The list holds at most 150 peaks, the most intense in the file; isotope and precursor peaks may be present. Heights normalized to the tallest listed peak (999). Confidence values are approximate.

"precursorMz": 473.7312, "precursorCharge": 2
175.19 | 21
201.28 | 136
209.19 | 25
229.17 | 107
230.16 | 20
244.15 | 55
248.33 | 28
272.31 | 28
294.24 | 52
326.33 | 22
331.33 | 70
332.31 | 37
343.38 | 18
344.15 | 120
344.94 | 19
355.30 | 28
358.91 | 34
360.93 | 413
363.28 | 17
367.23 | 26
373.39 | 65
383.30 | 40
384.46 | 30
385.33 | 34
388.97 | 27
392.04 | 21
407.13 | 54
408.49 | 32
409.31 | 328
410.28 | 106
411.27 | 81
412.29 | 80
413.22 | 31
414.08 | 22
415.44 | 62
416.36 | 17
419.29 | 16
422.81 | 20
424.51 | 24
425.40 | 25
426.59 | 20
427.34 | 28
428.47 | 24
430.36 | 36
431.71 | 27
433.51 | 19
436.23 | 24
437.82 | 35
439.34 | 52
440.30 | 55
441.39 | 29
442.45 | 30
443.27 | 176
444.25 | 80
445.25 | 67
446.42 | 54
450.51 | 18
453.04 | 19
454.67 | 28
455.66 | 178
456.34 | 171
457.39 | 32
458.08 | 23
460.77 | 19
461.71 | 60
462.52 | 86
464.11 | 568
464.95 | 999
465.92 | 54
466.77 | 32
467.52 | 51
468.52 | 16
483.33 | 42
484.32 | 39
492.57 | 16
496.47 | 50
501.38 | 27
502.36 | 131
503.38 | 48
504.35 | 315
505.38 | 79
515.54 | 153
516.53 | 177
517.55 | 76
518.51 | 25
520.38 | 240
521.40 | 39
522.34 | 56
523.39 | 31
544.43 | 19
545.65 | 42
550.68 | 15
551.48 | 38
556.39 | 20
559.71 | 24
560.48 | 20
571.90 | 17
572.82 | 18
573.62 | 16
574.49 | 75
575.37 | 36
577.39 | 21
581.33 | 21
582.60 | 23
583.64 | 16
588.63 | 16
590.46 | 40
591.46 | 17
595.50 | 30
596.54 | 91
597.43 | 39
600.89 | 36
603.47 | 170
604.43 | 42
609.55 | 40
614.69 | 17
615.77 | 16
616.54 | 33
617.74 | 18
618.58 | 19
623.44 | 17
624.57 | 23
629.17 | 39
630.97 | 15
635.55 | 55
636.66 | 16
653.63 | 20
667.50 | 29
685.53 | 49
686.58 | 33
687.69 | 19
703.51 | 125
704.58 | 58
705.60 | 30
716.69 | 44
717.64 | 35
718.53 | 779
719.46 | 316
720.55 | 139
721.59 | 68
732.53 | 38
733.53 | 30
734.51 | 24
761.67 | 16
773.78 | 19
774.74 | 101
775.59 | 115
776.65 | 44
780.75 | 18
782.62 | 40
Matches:
#1 DLDVMEPK | strong, 95%
Modified residues: none
Precursor error: +0.1 ppm
Explained intensity: 33%
Measured neutral mass: 945.448 Da
Order not fixed by the main ion series: D1-L2, P7-K8
Fragment matches:
* 464.95 = prec-H2O++
* 718.53 = y_6
* 719.46 = y_6 isotope
* 504.35 = y_4
* 443.27 = b_4
* 603.47 = y_5
* 201.28 = a_2
* 703.51 = b_6
* 344.15 = b_3
* 229.17 = b_2
* 505.38 = y_4 isotope
* 373.39 = y_3
* 704.58 = b_6 isotope
* 604.43 = y_5 isotope

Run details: The sample was prepared from Selaginella moellendorffii. Co-fractionation mass spectrometry of a native protein extract from the spike moss Selaginella moellendorffii to discover conserved protein complexes. One extract from green tissue was separated by size exclusion chromatography and by a triple-column ion exchange series, and each fraction was analysed by LC-MS/MS. Conditions of this sample: run type: fraction series; material: green tissue; extract: native protein extract, size exclusion chromatography; fraction: SEC fraction 06. enzyme=trypsin. Mass spectrometer: Orbitrap Fusion Lumos. The fragment scans are low resolution (about ±0.5 m/z).